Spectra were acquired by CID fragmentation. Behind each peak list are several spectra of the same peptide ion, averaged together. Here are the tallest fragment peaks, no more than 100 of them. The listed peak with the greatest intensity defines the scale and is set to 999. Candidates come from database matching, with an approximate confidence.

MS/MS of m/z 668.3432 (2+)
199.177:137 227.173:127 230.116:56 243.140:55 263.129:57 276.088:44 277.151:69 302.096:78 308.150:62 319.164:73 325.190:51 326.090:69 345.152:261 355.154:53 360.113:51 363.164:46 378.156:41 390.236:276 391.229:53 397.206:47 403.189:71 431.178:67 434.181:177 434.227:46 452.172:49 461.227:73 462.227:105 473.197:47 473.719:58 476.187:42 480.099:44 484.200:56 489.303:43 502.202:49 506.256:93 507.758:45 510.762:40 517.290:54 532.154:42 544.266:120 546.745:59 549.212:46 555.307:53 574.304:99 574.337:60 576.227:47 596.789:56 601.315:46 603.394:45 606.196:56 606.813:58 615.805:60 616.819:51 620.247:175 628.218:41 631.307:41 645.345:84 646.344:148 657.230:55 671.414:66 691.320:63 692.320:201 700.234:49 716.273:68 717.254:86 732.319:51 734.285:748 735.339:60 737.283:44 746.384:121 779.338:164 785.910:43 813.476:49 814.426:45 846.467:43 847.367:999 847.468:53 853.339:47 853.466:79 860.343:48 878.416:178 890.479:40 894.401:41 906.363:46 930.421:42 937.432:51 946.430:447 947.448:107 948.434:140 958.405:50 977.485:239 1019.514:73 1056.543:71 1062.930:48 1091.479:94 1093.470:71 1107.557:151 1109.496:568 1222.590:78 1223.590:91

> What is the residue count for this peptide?
A total of 12 residues.

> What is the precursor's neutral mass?
1334.672 Da, i.e. (m/z − 1.00728) × 2.

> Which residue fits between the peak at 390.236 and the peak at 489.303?
The spacing comes out at 99.067. That corresponds to valine (V), residue mass 99.068.

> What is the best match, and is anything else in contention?
IIYVLNADDDGK
ID confidence: confident
Runners-up: n/a

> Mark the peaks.
a2 199.177
b2 227.173
int(IY) 277.151
int(ADD) 302.096
y3 319.164
b3 390.236
y4 434.181
y9^2 473.719
b4 489.303
y10-NH3^2 546.745
y5 549.212
y6 620.247
y7-H2O 716.273
y7-NH3 717.254
y7 734.285
y8 847.367
y9 946.430
y9 iso1 947.448
y10-H2O 1091.479
y10 1109.496
y11 1222.590
y11 iso1 1223.590

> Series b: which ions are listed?
b2, b3 and b4.